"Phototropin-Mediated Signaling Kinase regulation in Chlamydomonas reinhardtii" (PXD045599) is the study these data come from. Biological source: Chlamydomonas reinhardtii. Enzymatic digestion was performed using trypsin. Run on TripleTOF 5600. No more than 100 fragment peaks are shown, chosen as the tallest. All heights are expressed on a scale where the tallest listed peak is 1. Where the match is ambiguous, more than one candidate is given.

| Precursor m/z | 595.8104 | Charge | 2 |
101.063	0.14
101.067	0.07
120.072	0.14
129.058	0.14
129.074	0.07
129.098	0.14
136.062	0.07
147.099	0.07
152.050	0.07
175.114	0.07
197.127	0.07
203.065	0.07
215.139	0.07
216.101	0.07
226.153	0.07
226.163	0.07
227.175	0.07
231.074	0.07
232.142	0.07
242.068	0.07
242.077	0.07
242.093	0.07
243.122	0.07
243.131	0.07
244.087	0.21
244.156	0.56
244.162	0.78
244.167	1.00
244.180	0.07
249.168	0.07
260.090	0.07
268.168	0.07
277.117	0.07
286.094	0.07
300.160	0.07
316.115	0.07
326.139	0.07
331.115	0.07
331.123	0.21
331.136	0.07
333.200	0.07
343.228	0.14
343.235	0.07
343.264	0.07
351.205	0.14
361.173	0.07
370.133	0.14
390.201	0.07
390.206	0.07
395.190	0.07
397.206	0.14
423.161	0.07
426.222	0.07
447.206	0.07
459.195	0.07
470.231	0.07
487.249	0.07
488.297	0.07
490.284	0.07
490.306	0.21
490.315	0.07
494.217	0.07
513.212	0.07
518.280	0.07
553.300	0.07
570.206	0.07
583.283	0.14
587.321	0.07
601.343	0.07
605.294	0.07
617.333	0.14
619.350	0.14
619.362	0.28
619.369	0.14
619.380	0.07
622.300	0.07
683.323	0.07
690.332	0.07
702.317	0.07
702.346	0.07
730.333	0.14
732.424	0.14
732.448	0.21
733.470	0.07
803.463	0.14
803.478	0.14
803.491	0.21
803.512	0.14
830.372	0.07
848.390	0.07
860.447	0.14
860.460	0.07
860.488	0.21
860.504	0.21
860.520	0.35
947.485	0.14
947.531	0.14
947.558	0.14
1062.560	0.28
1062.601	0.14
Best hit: GADSGALEFVPK - 0.99
Error: +7.0 ppm | Protein match: Plastocyanin, chloroplastic (PETE, P18068) | Position in protein: 54-65 | Species: Chlamydomonas reinhardtii | Termini: one end was not made by the enzyme | Order not fixed by the main ion series: G1-A2, P11-K12
Peak identities: 244.17 = y2 | 1062.56 = y10 | 331.12 = b4 | 490.31 = y4 | 860.49 = y8 | 370.13 = b5-H2O | 619.35 = y5 | 732.42 = y6 | 803.46 = y7 | 947.53 = y9 | 216.10 = a3 | 242.08 = int. DSG-H2O | 260.09 = int. DSG | 343.24 = y3 | 390.21 = int. LEF | 601.34 = y5-H2O | 830.37 = b9-H2O | 848.39 = b9